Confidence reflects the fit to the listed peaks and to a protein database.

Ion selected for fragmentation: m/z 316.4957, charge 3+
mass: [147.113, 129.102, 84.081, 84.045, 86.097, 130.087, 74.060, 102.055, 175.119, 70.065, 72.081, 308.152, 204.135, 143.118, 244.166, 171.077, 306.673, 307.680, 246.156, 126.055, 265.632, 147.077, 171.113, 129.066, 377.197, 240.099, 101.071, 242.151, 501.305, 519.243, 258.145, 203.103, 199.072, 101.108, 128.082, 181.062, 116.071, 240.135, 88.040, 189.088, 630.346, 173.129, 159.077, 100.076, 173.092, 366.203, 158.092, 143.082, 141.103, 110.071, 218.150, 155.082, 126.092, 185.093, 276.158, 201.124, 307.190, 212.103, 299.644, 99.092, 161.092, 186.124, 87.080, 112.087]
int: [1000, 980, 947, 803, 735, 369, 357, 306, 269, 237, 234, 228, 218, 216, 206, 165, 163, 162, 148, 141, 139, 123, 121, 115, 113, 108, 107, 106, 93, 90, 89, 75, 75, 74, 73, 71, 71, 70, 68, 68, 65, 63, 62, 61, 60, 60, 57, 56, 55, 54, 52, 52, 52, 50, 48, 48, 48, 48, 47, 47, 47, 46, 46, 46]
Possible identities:
#1 ESTEEKPK	almost certain
Modifications: none
Formula: C39H66N10O17
Monoisotopic mass: 946.4607 Da
Precursor error: +4.8 ppm
Explained intensity: 54%
Bonds covered: 5 of 7
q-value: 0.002
From protein: Brain acid soluble protein 1 (Basp1, Q91XV3)
Precursor neutral mass: 946.465 Da
Residues whose order the peaks leave open: E1-S2, E5-K6
Ion assignments:
immonium P	70.065
y1^2+	74.060
immonium E-H2O	84.045
immonium K-NH3	84.081
immonium K	101.108
a1	102.055
y1-H2O	129.102
y1-NH3	130.087
y1	147.113
a2	189.088
b2-H2O	199.072
y4-H2O^2+	242.151
y2	244.166
y5-H2O^2+	306.673
y6^2+	366.203
y4	501.305
y5	630.346

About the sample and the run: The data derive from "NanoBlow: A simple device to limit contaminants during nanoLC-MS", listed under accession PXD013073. Sample origin: Mus musculus. Experimental condition: material: brain tryptic digest; dose: 100 ng peptide injected. The protease here was trypsin. Tandem mass spectra were obtained on Q Exactive by means of HCD fragmentation.